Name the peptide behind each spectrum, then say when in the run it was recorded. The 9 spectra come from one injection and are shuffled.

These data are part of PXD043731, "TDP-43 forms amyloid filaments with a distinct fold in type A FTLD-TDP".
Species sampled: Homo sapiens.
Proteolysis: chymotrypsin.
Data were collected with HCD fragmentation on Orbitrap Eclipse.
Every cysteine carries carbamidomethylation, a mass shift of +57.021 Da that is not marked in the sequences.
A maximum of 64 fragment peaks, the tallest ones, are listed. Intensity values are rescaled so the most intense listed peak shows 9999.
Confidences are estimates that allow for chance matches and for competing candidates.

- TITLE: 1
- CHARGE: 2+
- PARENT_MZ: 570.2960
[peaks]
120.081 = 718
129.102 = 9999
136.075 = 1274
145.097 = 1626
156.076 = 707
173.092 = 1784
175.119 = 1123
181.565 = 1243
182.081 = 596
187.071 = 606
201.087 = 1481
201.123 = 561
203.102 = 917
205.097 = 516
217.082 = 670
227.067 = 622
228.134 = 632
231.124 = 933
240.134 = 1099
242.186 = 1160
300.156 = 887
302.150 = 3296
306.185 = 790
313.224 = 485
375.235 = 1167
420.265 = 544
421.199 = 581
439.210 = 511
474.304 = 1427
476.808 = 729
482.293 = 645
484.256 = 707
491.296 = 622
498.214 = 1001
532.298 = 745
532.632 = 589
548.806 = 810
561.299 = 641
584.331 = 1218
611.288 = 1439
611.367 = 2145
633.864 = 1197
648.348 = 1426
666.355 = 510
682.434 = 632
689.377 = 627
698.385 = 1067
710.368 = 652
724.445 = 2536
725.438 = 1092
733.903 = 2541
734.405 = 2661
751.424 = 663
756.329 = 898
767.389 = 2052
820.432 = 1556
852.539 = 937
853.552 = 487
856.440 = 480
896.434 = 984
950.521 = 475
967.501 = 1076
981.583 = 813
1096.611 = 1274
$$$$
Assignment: TASEALKHPW
Confidence in the match: 0.99
Fragment ions: y1 = 205.10 | y2 = 302.15 | y3 = 439.21 | y6 = 751.42 | y8 = 967.50 | y8^2 = 484.26 | b2 = 173.09 | y3-18 = 421.20 | y6-17 = 734.41 | b8-18 = 820.43 | a2 = 145.10
Retention time: 37.5 min

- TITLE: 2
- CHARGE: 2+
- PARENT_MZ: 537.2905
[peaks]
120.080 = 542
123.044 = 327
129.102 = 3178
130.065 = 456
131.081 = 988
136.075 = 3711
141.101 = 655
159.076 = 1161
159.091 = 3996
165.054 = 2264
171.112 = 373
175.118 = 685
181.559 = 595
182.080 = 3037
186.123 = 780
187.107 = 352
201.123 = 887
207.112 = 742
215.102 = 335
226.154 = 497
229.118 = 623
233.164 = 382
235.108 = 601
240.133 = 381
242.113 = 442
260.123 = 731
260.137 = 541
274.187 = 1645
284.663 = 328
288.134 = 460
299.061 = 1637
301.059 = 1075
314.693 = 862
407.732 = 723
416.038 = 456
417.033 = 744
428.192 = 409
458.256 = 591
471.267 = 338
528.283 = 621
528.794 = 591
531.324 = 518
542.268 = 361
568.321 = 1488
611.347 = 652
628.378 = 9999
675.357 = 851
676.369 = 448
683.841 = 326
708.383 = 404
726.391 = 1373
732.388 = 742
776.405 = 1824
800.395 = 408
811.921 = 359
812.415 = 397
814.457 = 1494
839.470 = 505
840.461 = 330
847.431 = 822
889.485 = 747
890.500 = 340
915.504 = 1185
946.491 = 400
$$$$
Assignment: SATWPKEVR
Confidence in the match: 0.99
Fragment ions: y1 = 175.12 | y2 = 274.19 | y4 = 531.32 | y5 = 628.38 | y5^2 = 314.69 | y6 = 814.46 | y6^2 = 407.73 | y7 = 915.50 | y7^2 = 458.26 | b2 = 159.08 | b3 = 260.12 | b7 = 800.40 | y5-17 = 611.35 | b3-18 = 242.11 | b4-18 = 428.19 | a2 = 131.08 | p-18^2 = 528.28 | internal EV-28 = 201.12 | internal PK = 226.15 | internal EV = 229.12 | internal TW-28 = 260.14 | internal TW = 288.13 | Imm-W = 159.09
Retention time: 26.9 min

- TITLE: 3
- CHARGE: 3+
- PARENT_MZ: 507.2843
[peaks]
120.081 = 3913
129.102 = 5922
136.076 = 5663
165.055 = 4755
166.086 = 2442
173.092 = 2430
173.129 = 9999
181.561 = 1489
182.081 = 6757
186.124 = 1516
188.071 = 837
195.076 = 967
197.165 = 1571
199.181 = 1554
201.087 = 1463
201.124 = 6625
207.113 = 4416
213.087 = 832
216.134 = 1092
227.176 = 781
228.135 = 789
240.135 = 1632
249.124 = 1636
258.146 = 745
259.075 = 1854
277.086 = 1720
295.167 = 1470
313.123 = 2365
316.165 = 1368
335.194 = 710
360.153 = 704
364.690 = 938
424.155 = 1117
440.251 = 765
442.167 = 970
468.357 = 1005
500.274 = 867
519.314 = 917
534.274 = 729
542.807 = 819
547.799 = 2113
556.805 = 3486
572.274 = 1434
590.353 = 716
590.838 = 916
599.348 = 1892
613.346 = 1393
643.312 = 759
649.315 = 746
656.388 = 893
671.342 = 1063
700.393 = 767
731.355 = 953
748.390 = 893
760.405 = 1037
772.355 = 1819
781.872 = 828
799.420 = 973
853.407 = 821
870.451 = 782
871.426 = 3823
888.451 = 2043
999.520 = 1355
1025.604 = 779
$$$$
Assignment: AEGKADAEVKLILY
Confidence in the match: 0.99
Fragment ions: y1 = 182.08 | y2 = 295.17 | b2 = 201.09 | b6 = 572.27 | b7 = 643.31 | b8 = 772.36 | b9 = 871.43 | b10 = 999.52 | b11^2 = 556.81 | b12^2 = 613.35 | b9-18 = 853.41 | b11-18^2 = 547.80 | a2 = 173.09 | internal KLIL = 468.36 | Imm-Y = 136.08
Retention time: 77.3 min

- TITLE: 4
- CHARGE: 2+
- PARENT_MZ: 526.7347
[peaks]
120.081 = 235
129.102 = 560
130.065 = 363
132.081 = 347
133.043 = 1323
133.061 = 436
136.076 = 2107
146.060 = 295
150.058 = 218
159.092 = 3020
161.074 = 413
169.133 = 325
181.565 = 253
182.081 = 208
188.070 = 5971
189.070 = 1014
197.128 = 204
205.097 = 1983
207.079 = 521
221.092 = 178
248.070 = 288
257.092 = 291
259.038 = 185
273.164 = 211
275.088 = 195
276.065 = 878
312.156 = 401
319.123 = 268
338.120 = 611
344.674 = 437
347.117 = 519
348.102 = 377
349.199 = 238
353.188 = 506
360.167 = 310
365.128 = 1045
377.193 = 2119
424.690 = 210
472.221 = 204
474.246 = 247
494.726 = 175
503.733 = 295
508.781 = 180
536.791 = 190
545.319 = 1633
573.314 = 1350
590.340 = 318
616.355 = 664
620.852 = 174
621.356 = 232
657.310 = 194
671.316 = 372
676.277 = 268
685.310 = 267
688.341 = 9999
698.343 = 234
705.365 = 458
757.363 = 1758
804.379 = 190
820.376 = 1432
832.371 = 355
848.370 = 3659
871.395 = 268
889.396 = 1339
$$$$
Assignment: YGRPVDCW
Confidence in the match: 0.99
Fragment ions: y1 = 205.10 | y2 = 365.13 | y5 = 676.28 | y6 = 832.37 | y7 = 889.40 | b2 = 221.09 | b3 = 377.19 | b4 = 474.25 | b5 = 573.31 | b6 = 688.34 | b6^2 = 344.67 | b7 = 848.37 | b7^2 = 424.69 | y2-18 = 347.12 | y7-18 = 871.40 | b3-17 = 360.17 | b6-17 = 671.32 | a3 = 349.20 | a5 = 545.32 | a7 = 820.38 | internal PV-28 = 169.13 | internal PV = 197.13 | internal DC-28 = 248.07 | internal DC = 276.07 | internal PVD = 312.16 | Imm-C(cam) = 133.04 | Imm-Y = 136.08 | Imm-W = 159.09
Retention time: 45.2 min

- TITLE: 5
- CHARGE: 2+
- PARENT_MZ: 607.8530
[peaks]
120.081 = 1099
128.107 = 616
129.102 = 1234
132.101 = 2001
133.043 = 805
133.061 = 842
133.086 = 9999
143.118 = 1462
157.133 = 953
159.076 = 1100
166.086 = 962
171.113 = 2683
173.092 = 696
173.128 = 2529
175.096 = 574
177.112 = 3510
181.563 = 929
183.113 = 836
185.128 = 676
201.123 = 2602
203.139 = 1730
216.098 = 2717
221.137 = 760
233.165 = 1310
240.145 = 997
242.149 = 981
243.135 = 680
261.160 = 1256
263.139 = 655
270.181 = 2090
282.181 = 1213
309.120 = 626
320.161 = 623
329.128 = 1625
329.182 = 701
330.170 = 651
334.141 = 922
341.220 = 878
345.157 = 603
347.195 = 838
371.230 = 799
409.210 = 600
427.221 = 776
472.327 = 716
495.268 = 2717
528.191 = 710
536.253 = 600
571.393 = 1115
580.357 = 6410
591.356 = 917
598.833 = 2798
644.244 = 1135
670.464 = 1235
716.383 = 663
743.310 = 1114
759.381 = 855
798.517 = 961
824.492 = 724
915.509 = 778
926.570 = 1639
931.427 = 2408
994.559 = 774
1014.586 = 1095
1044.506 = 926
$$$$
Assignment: VTVAKPDLTSAL
Confidence in the match: 0.99
Fragment ions: y1 = 132.10 | y2 = 203.14 | y7 = 716.38 | y9 = 915.51 | y10 = 1014.59 | b2 = 201.12 | b4 = 371.23 | b8 = 824.49 | y2-18 = 185.13 | b2-18 = 183.11 | b3-18 = 282.18 | b7-18^2 = 347.20 | b10-18 = 994.56 | a2 = 173.13
Retention time: 65.6 min

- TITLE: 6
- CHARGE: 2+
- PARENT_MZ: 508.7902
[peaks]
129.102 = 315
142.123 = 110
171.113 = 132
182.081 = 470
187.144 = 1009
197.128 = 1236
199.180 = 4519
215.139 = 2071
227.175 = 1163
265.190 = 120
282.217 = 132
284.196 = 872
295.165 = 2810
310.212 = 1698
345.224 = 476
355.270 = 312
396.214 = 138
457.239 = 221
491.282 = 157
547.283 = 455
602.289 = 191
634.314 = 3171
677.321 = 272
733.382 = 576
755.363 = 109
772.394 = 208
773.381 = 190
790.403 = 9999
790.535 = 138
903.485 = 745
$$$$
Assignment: LIGVSSDRGL
Confidence in the match: 0.99
Fragment ions: y3 = 345.22 | y5 = 547.28 | y6 = 634.31 | y7 = 733.38 | y8 = 790.40 | y9 = 903.49 | b2 = 227.18 | b3 = 284.20 | y2-18 = 171.11 | y8-18 = 772.39 | y8-17 = 773.38 | a2 = 199.18
Retention time: 52.2 min

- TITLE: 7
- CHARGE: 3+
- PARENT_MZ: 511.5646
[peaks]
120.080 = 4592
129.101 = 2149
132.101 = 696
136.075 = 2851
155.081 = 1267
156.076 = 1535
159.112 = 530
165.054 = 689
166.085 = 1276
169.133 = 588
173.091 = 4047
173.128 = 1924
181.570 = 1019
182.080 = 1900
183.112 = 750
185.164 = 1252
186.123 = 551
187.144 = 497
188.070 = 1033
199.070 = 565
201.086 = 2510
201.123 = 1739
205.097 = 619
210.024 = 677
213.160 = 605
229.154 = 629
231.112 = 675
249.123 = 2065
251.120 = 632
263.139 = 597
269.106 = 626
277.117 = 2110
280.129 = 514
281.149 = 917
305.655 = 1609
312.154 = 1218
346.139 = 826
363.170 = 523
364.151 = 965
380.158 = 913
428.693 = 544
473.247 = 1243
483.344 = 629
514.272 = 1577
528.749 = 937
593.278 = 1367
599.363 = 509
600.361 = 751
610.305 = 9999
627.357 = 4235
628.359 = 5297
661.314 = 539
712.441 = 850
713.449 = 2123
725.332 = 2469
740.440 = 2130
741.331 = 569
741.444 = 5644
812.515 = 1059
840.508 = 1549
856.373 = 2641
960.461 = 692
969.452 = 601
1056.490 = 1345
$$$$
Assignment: AEFESLMDPSRNH
Confidence in the match: 0.99
Fragment ions: y1 = 156.08 | y5 = 610.31 | y5^2 = 305.66 | y6 = 725.33 | y6^2 = 363.17 | y7 = 856.37 | y7^2 = 428.69 | y8 = 969.45 | y9 = 1056.49 | y9^2 = 528.75 | y10^2 = 593.28 | b2 = 201.09 | y3-17^2 = 205.10 | a2 = 173.09 | internal FES-18 = 346.14 | internal FES = 364.15 | Imm-F = 120.08
Retention time: 57.1 min

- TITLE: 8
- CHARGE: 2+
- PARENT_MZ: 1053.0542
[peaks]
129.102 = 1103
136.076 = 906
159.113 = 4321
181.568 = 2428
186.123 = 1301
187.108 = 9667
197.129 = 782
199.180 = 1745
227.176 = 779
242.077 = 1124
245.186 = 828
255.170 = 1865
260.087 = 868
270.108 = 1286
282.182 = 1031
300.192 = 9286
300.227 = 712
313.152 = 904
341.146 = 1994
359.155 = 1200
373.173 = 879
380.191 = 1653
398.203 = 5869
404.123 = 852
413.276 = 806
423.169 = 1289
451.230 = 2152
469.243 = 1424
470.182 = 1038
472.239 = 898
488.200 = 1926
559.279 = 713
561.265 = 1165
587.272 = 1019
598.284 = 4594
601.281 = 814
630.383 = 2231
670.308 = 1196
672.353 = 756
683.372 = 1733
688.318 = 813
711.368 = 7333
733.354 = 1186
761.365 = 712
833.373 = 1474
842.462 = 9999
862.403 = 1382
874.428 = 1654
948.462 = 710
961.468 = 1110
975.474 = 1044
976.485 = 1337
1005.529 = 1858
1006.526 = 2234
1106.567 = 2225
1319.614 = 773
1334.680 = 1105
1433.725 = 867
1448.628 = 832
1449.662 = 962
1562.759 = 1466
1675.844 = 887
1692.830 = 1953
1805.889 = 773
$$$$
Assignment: SVILN[Deamidated]GSVEVTYPDGKAEIL
Confidence in the match: 0.98
Fragment ions: y2 = 245.19 | y6 = 630.38 | y8 = 842.46 | y9 = 1005.53 | y10 = 1106.57 | y12 = 1334.68 | y16 = 1692.83 | b2 = 187.11 | b3 = 300.19 | b4 = 413.28 | b7 = 672.35 | y2-18 = 227.18 | b3-18 = 282.18 | a2 = 159.11 | internal N[Deamidated]GS-18 = 242.08 | internal N[Deamidated]GS = 260.09 | internal PDG = 270.11 | internal N[Deamidated]GSV = 359.16 | internal LN[Deamidated]GS = 373.17 | internal PDGK = 398.20 | internal PDGKA = 469.24 | internal PDGKAE = 598.28 | Imm-Y = 136.08 | y9 isotope = 1006.53
Retention time: 100.1 min

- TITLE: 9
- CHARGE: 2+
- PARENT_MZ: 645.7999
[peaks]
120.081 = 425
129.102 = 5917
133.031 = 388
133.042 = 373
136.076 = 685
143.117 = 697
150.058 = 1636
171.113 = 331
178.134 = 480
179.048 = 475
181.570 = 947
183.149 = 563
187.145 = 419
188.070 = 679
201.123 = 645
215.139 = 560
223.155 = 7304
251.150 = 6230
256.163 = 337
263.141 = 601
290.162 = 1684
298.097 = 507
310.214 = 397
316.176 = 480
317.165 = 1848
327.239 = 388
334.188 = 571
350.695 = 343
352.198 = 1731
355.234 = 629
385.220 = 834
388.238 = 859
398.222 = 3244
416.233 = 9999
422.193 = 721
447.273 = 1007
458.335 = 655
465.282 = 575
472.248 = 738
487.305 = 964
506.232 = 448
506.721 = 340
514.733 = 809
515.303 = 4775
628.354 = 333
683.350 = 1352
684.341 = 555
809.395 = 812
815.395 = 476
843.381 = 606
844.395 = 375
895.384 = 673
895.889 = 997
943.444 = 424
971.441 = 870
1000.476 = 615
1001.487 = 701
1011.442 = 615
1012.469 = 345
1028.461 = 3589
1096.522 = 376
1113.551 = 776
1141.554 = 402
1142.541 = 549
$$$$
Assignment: DLRSPNCQGLM
Confidence in the match: 0.99
Fragment ions: y1 = 150.06 | y2 = 263.14 | b3 = 385.22 | b4 = 472.25 | b6 = 683.35 | b7 = 843.38 | b7^2 = 422.19 | b8 = 971.44 | b9 = 1028.46 | b9^2 = 514.73 | b10 = 1141.55 | b9-17 = 1011.44 | a2 = 201.12 | a8 = 943.44 | a10 = 1113.55 | Imm-C(cam) = 133.04
Retention time: 49.1 min